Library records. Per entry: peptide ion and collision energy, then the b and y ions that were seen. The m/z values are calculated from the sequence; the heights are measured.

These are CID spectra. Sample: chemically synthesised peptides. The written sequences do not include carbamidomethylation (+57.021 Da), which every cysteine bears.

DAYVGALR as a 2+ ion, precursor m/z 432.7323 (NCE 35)
x: 175.119 | h: 3 | ann: y1
x: 187.071 | h: 13 | ann: b2
x: 288.203 | h: 5 | ann: y2
x: 339.700 | h: 28 | ann: y6^2+
x: 350.135 | h: 58 | ann: b3
x: 359.240 | h: 6 | ann: y3
x: 375.219 | h: 1 | ann: y7^2+
x: 416.262 | h: 100 | ann: y4
x: 449.203 | h: 50 | ann: b4
x: 506.225 | h: 4 | ann: b5
x: 515.330 | h: 71 | ann: y5
x: 577.262 | h: 3 | ann: b6
x: 678.393 | h: 35 | ann: y6
x: 690.346 | h: 3 | ann: b7

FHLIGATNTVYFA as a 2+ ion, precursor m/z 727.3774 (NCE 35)
x: 237.123 | h: 25 | ann: y2
x: 285.135 | h: 5 | ann: b2
x: 370.708 | h: 4 | ann: b7^2+
x: 398.219 | h: 11 | ann: b3
x: 400.187 | h: 32 | ann: y3
x: 427.730 | h: 3 | ann: b8^2+
x: 478.253 | h: 5 | ann: b9^2+
x: 499.255 | h: 8 | ann: y4
x: 511.303 | h: 16 | ann: b4
x: 568.324 | h: 21 | ann: b5
x: 600.303 | h: 50 | ann: y5
x: 609.319 | h: 42 | ann: b11^2+
x: 639.361 | h: 38 | ann: b6
x: 653.843 | h: 42 | ann: y12^2+
x: 682.854 | h: 75 | ann: b12^2+
x: 714.346 | h: 13 | ann: y6
x: 740.409 | h: 11 | ann: b7
x: 815.393 | h: 12 | ann: y7
x: 854.452 | h: 17 | ann: b8
x: 886.430 | h: 5 | ann: y8
x: 943.452 | h: 12 | ann: y9
x: 955.500 | h: 12 | ann: b9
x: 1054.568 | h: 100 | ann: b10
x: 1056.536 | h: 18 | ann: y10
x: 1169.620 | h: 1 | ann: y11
x: 1217.631 | h: 80 | ann: b11

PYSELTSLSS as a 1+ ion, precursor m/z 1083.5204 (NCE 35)
x: 348.155 | h: 7 | ann: b3
x: 477.198 | h: 17 | ann: b4
x: 494.246 | h: 2 | ann: y5
x: 590.282 | h: 36 | ann: b5
x: 607.330 | h: 10 | ann: y6
x: 691.330 | h: 43 | ann: b6
x: 736.372 | h: 5 | ann: y7
x: 778.362 | h: 38 | ann: b7
x: 823.404 | h: 2 | ann: y8
x: 891.446 | h: 100 | ann: b8
x: 978.478 | h: 71 | ann: b9
x: 986.468 | h: 2 | ann: y9

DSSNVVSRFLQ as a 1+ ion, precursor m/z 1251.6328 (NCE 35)
x: 503.210 | h: 2 | ann: b5
x: 650.362 | h: 1 | ann: y5
x: 845.411 | h: 6 | ann: b8
x: 848.499 | h: 2 | ann: y7
x: 962.542 | h: 4 | ann: y8
x: 992.480 | h: 5 | ann: b9
x: 1049.574 | h: 2 | ann: y9
x: 1105.564 | h: 14 | ann: b10
x: 1136.606 | h: 100 | ann: y10

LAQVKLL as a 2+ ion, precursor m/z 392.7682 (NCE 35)
x: 132.102 | h: 10 | ann: y1
x: 185.128 | h: 43 | ann: b2
x: 245.186 | h: 8 | ann: y2
x: 300.708 | h: 42 | ann: y5^2+
x: 313.187 | h: 32 | ann: b3
x: 327.221 | h: 11 | ann: b6^2+
x: 336.226 | h: 8 | ann: y6^2+
x: 373.281 | h: 14 | ann: y3
x: 412.255 | h: 9 | ann: b4
x: 472.349 | h: 44 | ann: y4
x: 540.350 | h: 6 | ann: b5
x: 600.408 | h: 100 | ann: y5
x: 653.434 | h: 27 | ann: b6
x: 671.445 | h: 18 | ann: y6

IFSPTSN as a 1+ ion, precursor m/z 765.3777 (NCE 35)
x: 220.093 | h: 2 | ann: y2
x: 321.140 | h: 3 | ann: y3
x: 348.192 | h: 1 | ann: b3
x: 418.193 | h: 100 | ann: y4
x: 505.225 | h: 61 | ann: y5
x: 546.292 | h: 7 | ann: b5
x: 633.324 | h: 28 | ann: b6
x: 652.294 | h: 3 | ann: y6

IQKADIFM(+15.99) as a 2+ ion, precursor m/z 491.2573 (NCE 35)
x: 166.053 | h: 19 | ann: y1
x: 242.150 | h: 30 | ann: b2
x: 313.122 | h: 36 | ann: y2
x: 370.245 | h: 4 | ann: b3
x: 408.734 | h: 6 | ann: b7^2+
x: 426.206 | h: 15 | ann: y3
x: 434.715 | h: 10 | ann: y7^2+
x: 441.282 | h: 5 | ann: b4
x: 541.233 | h: 4 | ann: y4
x: 556.309 | h: 8 | ann: b5
x: 612.270 | h: 14 | ann: y5
x: 669.393 | h: 26 | ann: b6
x: 740.365 | h: 100 | ann: y6
x: 816.461 | h: 37 | ann: b7
x: 868.423 | h: 14 | ann: y7